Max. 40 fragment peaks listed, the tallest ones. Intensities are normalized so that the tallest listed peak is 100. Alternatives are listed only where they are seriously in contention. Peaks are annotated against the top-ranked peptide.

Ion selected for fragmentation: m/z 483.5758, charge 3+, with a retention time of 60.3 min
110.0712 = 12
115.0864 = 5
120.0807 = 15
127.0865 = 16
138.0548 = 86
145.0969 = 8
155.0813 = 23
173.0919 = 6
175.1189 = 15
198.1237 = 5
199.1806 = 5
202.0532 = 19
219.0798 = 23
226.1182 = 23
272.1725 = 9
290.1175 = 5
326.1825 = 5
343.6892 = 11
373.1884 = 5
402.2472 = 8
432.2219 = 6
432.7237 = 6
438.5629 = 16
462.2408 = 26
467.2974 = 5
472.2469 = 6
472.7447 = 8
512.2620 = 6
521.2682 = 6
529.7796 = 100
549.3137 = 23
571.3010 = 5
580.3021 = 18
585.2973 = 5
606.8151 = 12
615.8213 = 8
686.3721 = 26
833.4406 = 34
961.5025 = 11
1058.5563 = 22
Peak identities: imm. H at 110.0712, imm. F at 120.0807, internal AT-CO at 145.0969, b2-CH4SO at 155.0813, internal AT at 173.0919, y1 at 175.1189, b2 at 219.0798, b3-CH4SO at 226.1182, b3 at 290.1175, y5++ at 343.6892, internal PQF at 373.1884, y3 at 402.2472, precursor-CH4SO+++ at 462.2408, y7-NH3++ at 472.7447, internal HFNL at 512.2620, y8-NH3++ at 521.2682, y8++ at 529.7796, y4 at 549.3137, y9-H2O++ at 571.3010, y9++ at 580.3021, y10-H2O++ at 606.8151, y10++ at 615.8213, y5 at 686.3721, y6 at 833.4406, y7 at 961.5025, y8 at 1058.5563
First choice: AM[+15.9949]ATPQFHFNLR (0.99)
Formula: C65H97N19O17S; Calculated mass: 1447.7031 Da; Error: +1.7 ppm; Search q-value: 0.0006; Source protein: Collagen alpha-5(VI) chain (Col6a5, A0A0G2JTX7); Protein positions: 179-190; Protein's organism: Rattus norvegicus; Precursor neutral mass: 1447.706 Da; Residues the ladder does not order: A1-M2, N10-L11

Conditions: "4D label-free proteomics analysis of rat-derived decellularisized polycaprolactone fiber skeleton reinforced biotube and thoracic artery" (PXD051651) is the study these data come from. Organism(s): Rattus norvegicus. Recorded for this sample: material: decellularized polycaprolactone fiber reinforced biotube. Proteins were subjected to digestion with trypsin. Instrument: Orbitrap Fusion; fragmentation: HCD.